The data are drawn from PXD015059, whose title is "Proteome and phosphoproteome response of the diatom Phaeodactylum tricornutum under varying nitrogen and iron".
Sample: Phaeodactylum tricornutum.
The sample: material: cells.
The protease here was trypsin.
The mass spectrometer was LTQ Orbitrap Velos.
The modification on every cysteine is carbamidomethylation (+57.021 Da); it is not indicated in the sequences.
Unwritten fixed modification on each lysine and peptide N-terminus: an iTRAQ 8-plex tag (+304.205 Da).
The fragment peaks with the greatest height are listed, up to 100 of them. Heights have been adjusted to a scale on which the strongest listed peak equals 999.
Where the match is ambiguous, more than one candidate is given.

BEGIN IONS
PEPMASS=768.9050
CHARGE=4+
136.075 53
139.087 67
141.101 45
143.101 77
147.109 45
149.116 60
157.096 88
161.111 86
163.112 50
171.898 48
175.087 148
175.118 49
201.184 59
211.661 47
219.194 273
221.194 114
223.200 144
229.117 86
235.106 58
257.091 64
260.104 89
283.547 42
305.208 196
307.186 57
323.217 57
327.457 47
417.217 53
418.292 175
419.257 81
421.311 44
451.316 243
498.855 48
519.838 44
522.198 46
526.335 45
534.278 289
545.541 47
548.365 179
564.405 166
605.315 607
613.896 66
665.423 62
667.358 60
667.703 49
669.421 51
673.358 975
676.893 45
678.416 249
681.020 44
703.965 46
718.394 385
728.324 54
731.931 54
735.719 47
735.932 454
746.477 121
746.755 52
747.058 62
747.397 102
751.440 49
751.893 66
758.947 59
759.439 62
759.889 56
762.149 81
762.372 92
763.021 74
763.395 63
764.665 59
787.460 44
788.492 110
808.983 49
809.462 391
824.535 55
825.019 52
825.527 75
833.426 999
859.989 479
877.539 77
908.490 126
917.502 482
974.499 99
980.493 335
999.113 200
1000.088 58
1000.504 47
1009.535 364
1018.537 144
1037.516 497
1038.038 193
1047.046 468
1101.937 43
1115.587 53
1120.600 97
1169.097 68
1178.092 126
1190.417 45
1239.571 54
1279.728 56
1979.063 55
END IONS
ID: NDAIDFGW(ox)DTFDEETKLK (90%)
PTMs: oxidation on W8; Precursor error: +1.7 ppm; Bond coverage: 16 of 17; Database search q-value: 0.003; Precursor neutral mass: 3071.591 Da
Labelled peaks: 229.117 [int. ID] | 260.104 [int. GW(ox)] | 419.257 [b(1)] | 451.316 [y(1)] | 498.855 [y(3)^2] | 522.198 [int. DFGW(ox)] | 534.278 [b(2)] | 564.405 [y(2)] | 605.315 [b(3)] | 613.896 [y(5)^2] | 669.421 [y(6)-H2O^2] | 678.416 [y(6)^2] | 718.394 [b(4)] | 735.932 [y(7)^2] | 747.397 [y(13)^3] | 809.462 [y(8)^2] | 833.426 [b(5)] | 859.989 [y(9)^2] | 908.490 [y(10)-H2O^2] | 917.502 [y(10)^2] | 980.493 [b(6)] | 1009.535 [y(11)-H2O^2] | 1018.537 [y(11)^2] | 1037.516 [b(7)] | 1038.038 [y(12)-H2O^2] | 1047.046 [y(12)^2] | 1169.097 [y(14)-H2O^2] | 1178.092 [y(14)^2] | 1239.571 [b(8)]